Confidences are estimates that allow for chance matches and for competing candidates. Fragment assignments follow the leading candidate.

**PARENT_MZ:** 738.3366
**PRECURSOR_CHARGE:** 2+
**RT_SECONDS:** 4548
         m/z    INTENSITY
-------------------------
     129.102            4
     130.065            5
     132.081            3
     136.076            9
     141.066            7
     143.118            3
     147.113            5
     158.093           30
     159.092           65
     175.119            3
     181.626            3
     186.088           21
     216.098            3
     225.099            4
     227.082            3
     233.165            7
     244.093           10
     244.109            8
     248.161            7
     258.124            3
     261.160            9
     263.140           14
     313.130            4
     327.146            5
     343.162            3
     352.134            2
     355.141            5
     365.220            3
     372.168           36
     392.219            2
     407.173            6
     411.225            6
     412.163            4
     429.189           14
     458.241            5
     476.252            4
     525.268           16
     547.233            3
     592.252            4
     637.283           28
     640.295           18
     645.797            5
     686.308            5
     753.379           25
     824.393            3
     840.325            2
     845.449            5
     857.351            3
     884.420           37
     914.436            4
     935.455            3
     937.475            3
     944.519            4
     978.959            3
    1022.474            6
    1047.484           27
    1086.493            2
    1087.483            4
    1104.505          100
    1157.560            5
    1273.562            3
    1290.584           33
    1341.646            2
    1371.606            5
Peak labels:
  129.102 y1-H2O
  136.076 immonium Y
  147.113 y1
  158.093 a2
  159.092 immonium W
  186.088 b2
  244.109 int. WG
  248.161 y2
  258.124 int. AW
  343.162 int. LDN
  352.134 int. GYM
  355.141 b3-NH3
  372.168 b3
  407.173 int. WGY
  411.225 y3
  412.163 b4-NH3
  429.189 b4
  525.268 y4
  592.252 b5
  637.283 y10-NH3++
  640.295 y5
  645.797 y10++
  753.379 y6
  884.420 y7
  1047.484 y8
  1086.493 y9-H2O
  1087.483 y9-NH3
  1104.505 y9
  1273.562 y10-NH3
  1290.584 y10
Match: NAWGYMLDNYTK, 99%
Mods: none; Chemical formula: C67H94N16O20S; Theoretical neutral mass: 1474.6551 Da; Share of listed intensity explained: 78%; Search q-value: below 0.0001; Measured neutral mass: 1474.659 Da; Order taken from the database: N1-A2
Probably mixed in: VGSHITGGDIYGIVNENSLIR, charge 3, m/z 738.72; its peaks: y1 175.119, b9 824.393, y7 845.449, b10 937.475, y8 944.519, b12 1157.560

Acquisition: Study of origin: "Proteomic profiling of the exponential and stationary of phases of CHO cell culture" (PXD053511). This sample is of Cricetulus griseus origin. A non-antibody-producing CHO-K1GS cell line was grown in shake flasks to compare the proteome of exponential and stationary growth phases. Cells were harvested at 96 h (exponential, n = 4 flasks) and at 168 h (stationary, n = 4 flasks) after seeding. Sample details: strain: CHO-K1GS (non-antibody producing); material: cell pellet; medium: CD FortiCHO with 4 mM L-glutamine; treatment: cycloheximide before harvest; dose: 100 µg/ml for 5 min; time: 96 h (exponential phase). Digest: trypsin. Instrument = Orbitrap Eclipse; fragmentation = HCD.